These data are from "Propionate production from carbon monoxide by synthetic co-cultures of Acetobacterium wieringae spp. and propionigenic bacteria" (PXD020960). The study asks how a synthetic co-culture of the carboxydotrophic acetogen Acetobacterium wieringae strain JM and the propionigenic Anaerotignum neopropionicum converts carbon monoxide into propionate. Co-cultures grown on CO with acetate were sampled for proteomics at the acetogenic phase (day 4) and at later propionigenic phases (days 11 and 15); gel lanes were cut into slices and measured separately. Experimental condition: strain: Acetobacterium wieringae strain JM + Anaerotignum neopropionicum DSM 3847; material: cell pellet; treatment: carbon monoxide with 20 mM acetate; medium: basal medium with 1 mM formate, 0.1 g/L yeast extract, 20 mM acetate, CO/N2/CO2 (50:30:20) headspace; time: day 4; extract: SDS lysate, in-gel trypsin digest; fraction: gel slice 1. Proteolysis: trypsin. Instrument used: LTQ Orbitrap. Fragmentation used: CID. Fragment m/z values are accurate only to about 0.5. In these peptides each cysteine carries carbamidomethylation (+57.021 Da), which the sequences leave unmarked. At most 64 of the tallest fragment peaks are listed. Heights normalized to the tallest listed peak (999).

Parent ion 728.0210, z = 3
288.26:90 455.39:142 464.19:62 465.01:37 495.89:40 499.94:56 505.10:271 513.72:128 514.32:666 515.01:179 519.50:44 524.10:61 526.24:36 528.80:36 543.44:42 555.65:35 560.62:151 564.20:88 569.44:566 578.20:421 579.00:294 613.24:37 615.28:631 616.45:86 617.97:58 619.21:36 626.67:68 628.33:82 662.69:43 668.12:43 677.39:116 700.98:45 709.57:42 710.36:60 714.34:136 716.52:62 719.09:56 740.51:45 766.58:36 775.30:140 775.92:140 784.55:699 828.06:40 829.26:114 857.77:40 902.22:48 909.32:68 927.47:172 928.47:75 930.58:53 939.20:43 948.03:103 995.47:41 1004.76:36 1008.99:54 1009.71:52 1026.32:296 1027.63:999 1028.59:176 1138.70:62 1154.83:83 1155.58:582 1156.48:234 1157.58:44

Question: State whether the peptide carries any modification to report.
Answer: Yes. On the peptide: oxidation on M4.

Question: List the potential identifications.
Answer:
- NIHM[Oxidation]TGGTVVEPTDVPDDIR 99%

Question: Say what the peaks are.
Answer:
m/z 1027.63: y9
m/z 784.55: b15++
m/z 615.28: y5
m/z 1155.58: b11
m/z 569.44: b11-H2O++
m/z 578.20: b11++
m/z 1026.32: b10
m/z 1028.59: y9 isotope
m/z 927.47: b9
m/z 775.30: b15-H2O++
m/z 714.34: y6
m/z 513.72: b10++
m/z 677.39: b13++
m/z 829.26: y7
m/z 948.03: b18++
m/z 288.26: y2
m/z 616.45: y5 isotope
m/z 628.33: y11++
m/z 928.47: b9 isotope
m/z 464.19: b9++
m/z 710.36: b7-NH3
m/z 930.58: y8
m/z 613.24: b5

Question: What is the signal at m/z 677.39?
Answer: The ion observed at m/z 677.39 is b13++. It represents the first 13 residues (NIHMTGGTVVEPT), charge 2+.

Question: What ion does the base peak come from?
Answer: m/z 1027.63: y9, the last 9 residues (PTDVPDDIR), charge 1+.